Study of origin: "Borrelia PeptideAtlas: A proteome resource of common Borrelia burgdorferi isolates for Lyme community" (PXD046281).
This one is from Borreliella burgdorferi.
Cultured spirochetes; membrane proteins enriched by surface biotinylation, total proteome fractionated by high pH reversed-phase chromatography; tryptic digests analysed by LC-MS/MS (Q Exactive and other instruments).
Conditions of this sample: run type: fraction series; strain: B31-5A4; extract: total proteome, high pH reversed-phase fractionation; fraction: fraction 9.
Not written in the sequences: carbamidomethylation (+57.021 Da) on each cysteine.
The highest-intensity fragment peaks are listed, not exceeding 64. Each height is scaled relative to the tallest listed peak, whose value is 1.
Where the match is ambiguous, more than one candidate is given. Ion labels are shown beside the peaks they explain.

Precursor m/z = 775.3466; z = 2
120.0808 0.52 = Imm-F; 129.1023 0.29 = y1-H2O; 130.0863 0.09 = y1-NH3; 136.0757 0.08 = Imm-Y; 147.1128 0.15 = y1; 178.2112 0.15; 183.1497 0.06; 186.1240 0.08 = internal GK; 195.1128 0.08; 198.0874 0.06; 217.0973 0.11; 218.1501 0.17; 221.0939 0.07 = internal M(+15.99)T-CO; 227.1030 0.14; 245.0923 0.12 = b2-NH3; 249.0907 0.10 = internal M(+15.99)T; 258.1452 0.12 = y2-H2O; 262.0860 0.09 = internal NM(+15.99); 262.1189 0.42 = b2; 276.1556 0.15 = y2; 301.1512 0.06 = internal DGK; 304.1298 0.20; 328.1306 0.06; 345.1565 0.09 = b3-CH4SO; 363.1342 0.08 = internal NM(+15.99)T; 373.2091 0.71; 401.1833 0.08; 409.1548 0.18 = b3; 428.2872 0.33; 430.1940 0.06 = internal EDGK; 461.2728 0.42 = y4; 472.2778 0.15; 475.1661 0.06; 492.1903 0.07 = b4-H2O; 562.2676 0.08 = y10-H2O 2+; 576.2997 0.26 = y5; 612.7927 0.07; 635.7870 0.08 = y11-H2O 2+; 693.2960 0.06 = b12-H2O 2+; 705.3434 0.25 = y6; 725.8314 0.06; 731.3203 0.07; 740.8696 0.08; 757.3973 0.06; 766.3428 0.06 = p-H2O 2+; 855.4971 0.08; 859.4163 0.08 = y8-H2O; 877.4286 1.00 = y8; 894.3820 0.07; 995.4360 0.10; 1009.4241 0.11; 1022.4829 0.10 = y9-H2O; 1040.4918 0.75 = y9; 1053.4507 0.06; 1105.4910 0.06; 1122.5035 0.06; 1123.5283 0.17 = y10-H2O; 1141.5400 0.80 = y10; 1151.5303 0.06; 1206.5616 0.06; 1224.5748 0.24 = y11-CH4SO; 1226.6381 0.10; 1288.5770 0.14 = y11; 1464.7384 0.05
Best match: FNM(+15.99)TYTAEDGKEK (almost certain)
Mods: oxidation on M3 | Chemical formula: C66H100N16O25S | Bond coverage: 9 of 12 | Precursor neutral mass: 1548.679 Da